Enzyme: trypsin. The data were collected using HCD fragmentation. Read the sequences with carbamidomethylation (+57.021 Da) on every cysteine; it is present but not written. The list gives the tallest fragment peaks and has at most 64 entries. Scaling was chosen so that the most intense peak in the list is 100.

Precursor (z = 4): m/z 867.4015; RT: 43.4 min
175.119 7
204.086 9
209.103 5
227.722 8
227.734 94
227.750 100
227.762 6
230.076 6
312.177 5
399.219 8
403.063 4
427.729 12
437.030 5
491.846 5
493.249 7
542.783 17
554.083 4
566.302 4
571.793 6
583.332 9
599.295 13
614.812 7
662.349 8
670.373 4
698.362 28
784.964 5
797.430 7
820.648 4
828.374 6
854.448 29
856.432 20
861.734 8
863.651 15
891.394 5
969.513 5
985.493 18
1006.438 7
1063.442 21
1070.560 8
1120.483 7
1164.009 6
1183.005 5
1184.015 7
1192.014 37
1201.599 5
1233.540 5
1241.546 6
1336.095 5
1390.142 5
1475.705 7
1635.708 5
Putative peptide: HAYLNVVGMVGSIDNDFCGTDMTIGTDSALHR - 0.99
Modifications: only the fixed ones
Elemental formula: C146H228N42O50S3
Cleavages seen: 17 of 31
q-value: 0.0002
Residues whose order the peaks leave open: H1-A2, Y3-N5, G11-S12, D14-D16, F17-D21, G25-D27, S28-L30
Labelled peaks: 175.119 = y_1, 312.177 = y_2, 583.332 = y_5, 856.432 = y_8, 969.513 = y_9, 1070.560 = y_10, 1201.599 = y_11, 891.394 = y_16 2+, 1063.442 = y_19 2+, 1192.014 = y_22 2+, 1241.546 = y_23 2+, 209.103 = b_2, 599.295 = b_5, 698.362 = b_6, 797.430 = b_7, 399.219 = b_7 2+, 854.448 = b_8, 427.729 = b_8 2+, 985.493 = b_9, 493.249 = b_9 2+, 542.783 = b_10 2+, 614.812 = b_12 2+, 566.302 = y_5-NH3, 1183.005 = y_22-H2O 2+, 662.349 = b_13-H2O 2+, 230.076 = internal DN